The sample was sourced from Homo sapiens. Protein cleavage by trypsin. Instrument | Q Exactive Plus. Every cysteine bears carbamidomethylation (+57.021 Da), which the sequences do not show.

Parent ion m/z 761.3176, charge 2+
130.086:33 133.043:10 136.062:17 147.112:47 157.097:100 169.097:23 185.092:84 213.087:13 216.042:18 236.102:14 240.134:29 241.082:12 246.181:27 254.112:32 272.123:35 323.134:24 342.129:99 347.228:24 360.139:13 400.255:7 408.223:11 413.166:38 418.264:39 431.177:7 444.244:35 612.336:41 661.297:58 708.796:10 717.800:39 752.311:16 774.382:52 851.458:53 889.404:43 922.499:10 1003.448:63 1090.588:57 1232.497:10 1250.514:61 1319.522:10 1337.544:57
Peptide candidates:
1. SPSSCNDLY[Phospho]ATVK, probability 99%
Modified residues: phosphorylation on Y9; Formula: C60H97N16O26PS; Calculated monoisotopic mass: 1520.6218 Da; Bonds covered: 11 of 12; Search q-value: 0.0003; Observed mass: 1520.621 Da
Peak assignments:
157.097,a2
185.092,b2
1003.448,y8
1250.514,y10
661.297,y5
1337.544,y11
774.382,y6
147.112,y1
889.404,y7
717.800,y12++
418.264,y4
272.123,b3
130.086,y1-NH3
254.112,b3-H2O
246.181,y2
347.228,y3
216.042,imm. Y(ph)
752.311,precursor-H2O++
133.043,imm. C(cam)
708.796,y12-H2O++
1232.497,y10-H2O
1319.522,y11-H2O
400.255,y4-H2O